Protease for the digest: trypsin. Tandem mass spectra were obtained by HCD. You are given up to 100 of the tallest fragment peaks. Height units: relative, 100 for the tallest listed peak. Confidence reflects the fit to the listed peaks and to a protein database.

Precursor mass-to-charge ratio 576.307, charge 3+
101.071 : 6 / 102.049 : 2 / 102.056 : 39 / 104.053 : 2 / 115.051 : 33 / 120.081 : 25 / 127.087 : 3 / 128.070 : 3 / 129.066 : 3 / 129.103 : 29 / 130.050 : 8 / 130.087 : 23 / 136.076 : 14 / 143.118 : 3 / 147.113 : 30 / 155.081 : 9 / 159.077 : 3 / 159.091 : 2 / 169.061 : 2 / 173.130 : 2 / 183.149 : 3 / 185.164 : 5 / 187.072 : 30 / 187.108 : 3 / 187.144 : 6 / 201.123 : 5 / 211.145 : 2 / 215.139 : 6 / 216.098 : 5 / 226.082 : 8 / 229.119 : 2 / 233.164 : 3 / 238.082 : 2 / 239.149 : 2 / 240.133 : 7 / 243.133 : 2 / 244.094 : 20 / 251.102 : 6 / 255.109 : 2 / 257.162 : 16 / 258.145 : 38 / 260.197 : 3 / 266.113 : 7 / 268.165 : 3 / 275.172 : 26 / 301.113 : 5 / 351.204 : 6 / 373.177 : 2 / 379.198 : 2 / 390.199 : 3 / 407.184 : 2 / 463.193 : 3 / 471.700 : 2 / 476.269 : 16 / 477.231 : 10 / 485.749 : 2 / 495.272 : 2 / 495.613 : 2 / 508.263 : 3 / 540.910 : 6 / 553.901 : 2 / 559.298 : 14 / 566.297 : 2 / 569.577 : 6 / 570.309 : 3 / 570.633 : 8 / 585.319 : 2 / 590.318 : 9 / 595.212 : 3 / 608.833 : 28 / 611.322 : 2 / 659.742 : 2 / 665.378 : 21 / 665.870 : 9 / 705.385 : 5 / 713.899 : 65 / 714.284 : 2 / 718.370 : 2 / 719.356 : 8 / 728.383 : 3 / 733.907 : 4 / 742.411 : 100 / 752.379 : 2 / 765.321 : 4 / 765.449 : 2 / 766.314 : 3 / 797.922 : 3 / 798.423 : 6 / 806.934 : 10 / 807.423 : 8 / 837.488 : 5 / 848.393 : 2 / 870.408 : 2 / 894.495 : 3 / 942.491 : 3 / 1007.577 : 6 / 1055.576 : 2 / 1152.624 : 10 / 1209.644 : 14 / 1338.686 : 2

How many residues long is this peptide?
The peptide is 16 residues long.

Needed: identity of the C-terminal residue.
K, lysine.

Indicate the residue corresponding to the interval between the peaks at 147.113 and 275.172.
The spacing comes out at 128.059. That corresponds to glutamine (Q), residue mass 128.059.

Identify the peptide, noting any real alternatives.
1) GGEGPLVRLEELSDQK [near certain, 99%]

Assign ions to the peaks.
{"immonium Q": 101.07, "immonium E": 102.06, "b2": 115.05, "internal GP-CO": 127.09, "y1-H2O": 129.10, "y1-NH3": 130.09, "y1": 147.11, "internal GP": 155.08, "internal GE-CO": 159.08, "internal GE-H2O": 169.06, "internal LS-CO": 173.13, "internal PL-CO": 183.15, "internal GE": 187.07, "internal LS": 201.12, "internal PL": 211.15, "internal LE-CO": 215.14, "a3": 216.10, "b3-H2O": 226.08, "internal LE": 243.13, "b3": 244.09, "y2-H2O": 257.16, "y2-NH3": 258.15, "internal GPL": 268.17, "y2": 275.17, "b4": 301.11, "y3-NH3": 373.18, "y3": 390.20, "y4": 477.23, "y9(2+)": 559.30, "prec-H2O(3+)": 570.31, "prec-NH3(3+)": 570.63, "y5": 590.32, "y10(2+)": 608.83, "y11(2+)": 665.38, "y12-NH3(2+)": 705.39, "y12(2+)": 713.90, "y6": 719.36, "y13-NH3(2+)": 733.91, "y13(2+)": 742.41, "y14-H2O(2+)": 797.92, "y14-NH3(2+)": 798.42, "y14(2+)": 806.93, "y7": 848.39}

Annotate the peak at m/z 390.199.
The m/z 390.199 peak is y3, meaning the last 3 residues (DQK), charge 1+.

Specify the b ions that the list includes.
b2, b3 and b4.